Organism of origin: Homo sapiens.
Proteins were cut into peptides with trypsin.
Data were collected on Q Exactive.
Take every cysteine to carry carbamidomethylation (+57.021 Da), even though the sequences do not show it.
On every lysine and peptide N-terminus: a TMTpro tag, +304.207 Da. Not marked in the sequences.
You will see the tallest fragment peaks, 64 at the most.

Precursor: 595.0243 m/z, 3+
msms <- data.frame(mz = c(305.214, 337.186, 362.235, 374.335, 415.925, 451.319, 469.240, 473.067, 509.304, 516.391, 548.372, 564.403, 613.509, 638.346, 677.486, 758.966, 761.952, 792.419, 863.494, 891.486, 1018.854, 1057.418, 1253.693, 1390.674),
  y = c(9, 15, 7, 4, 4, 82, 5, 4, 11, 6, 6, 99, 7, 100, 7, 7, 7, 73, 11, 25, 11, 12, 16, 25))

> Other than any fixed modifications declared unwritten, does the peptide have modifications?
No reportable modification.

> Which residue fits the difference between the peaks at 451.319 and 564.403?
The spacing of 113.084 matches leucine or isoleucine (L/I), whose residue mass is 113.084.

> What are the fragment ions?
451.32 -> y1 +K; 564.40 -> y2 +L; 677.49 -> y3 +I; 362.24 -> b1 +G; 509.30 -> b2 +F; 638.35 -> b3 +E; 792.42 -> b5 +PG; 891.49 -> b6 +V; 863.49 -> a6; 469.24 -> PGVTN internal; 305.21 -> cleaved tag

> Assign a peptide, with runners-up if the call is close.
GFEPGVTNILK
Reliability: 0.99
Could also be: none

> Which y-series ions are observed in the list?
y1, y2 and y3.